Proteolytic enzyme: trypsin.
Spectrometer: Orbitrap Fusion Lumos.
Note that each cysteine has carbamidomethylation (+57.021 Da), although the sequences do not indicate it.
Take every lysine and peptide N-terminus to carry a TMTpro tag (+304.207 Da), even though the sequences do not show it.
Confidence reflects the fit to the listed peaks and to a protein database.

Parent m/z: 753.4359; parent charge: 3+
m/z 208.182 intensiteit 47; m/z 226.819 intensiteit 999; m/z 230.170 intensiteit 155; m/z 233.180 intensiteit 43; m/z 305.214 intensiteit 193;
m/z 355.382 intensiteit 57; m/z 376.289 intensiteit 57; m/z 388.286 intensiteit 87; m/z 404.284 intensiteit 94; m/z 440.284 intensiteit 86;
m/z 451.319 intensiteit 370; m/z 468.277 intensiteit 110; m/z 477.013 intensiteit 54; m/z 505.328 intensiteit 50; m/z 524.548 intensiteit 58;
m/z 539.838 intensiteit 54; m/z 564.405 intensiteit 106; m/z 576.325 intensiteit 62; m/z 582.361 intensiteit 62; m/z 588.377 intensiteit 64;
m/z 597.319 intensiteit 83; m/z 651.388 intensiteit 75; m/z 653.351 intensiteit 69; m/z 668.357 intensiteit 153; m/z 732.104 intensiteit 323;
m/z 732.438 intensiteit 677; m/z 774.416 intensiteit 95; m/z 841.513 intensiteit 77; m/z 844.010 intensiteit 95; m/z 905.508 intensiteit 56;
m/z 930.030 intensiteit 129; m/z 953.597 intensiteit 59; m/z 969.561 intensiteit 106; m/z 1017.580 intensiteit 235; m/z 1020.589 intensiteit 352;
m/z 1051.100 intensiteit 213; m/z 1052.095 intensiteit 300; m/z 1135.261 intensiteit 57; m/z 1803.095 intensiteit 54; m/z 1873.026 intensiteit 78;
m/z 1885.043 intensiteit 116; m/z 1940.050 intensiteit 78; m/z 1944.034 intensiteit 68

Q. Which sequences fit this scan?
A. {"YEKEM[Oxidation]IEFLK": "99%"}

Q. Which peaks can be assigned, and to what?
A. 451.319 [y1]; 564.405 [y2]; 953.597 [y5]; 468.277 [b1]; 597.319 [b2]; 653.351 [b5^2]; 774.416 [b7^2]; 440.284 [a1]; 732.104 [p-64^3]; 305.214 [whole tag]; 732.438 [p-64^3 M+1]

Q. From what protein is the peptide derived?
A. ATP synthase subunit alpha (atpA, Q6MGM5), residues 458 to 467.

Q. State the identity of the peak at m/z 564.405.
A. m/z 564.405 corresponds to y2, i.e. the last 2 residues (LK), charge 1+.

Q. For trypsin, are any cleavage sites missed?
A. 1 in total, after K3.

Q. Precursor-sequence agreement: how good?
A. Against the calculated m/z of 753.4356, the error is +0.4 ppm.